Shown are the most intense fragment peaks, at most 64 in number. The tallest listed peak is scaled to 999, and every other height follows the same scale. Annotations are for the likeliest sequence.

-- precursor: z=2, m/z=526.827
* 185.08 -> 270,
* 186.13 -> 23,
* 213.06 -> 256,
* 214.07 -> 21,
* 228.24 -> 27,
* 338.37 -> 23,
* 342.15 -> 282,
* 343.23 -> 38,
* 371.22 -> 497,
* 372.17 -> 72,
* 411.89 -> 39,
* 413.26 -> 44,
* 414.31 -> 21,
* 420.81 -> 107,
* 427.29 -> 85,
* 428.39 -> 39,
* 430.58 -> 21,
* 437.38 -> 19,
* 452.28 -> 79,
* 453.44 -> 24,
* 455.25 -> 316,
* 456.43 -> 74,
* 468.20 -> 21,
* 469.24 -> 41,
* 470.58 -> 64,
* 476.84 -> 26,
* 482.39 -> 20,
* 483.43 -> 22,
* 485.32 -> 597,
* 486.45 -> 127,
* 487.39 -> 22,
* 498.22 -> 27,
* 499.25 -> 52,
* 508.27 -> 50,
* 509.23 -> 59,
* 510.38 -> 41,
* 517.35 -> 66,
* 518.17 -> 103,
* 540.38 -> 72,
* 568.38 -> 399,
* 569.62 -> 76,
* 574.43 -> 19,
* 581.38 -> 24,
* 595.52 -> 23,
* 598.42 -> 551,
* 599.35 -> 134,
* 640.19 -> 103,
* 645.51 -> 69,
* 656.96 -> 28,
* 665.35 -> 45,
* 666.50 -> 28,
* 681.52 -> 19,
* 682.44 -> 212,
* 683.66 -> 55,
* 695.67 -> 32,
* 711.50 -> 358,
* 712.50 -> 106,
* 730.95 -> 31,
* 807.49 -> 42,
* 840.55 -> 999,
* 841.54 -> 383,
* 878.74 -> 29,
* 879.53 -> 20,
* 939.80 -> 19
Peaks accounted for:
- 840.55: y7
- 485.32: y4
- 598.42: y5
- 371.22: y3
- 568.38: b5
- 841.54: y7 13C
- 711.50: y6
- 455.25: b4
- 342.15: b3
- 185.08: a2
- 213.06: b2
- 682.44: b6
- 599.35: y5 13C
- 486.45: y4 13C
- 420.81: y7^2
- 712.50: y6 13C
- 518.17: prec-18^2
- 427.29: a4
- 456.43: b4 13C
- 540.38: a5
- 372.17: y3 13C
- 665.35: b6-17
- 581.38: y5-17
- 437.38: b4-18
Putative peptide: LVEILNPVR (0.99)
Formula: C48H85N13O13 | Share of listed intensity explained: 80% | Cleavages seen: 5 of 8 | Protein match: Nonribosomal peptide synthetase DhbF (HNR31_002825, A0A7V9Z8P6) | Position in protein: 1385-1393 | Species: Thermaerobacillus caldiproteolyticus | Neutral mass: 1051.639 Da

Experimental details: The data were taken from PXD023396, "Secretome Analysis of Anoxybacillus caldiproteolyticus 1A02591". The sample analysed here came from Thermaerobacillus caldiproteolyticus. Sample details: strain: 1A02591; material: culture supernatant (secretome); medium: casein medium (0.3% casein, 0.2% yeast extract, artificial seawater, pH 7.5); time: 12 h growth at 55°C; extract: TCA/acetone precipitated proteins, trypsin digest; genome: JAEILW000000000. The peptides come from proteins digested with trypsin. The instrument in this experiment was LTQ Orbitrap Elite; ions were fragmented by CID. Expect fragment mass errors of up to 0.5 m/z.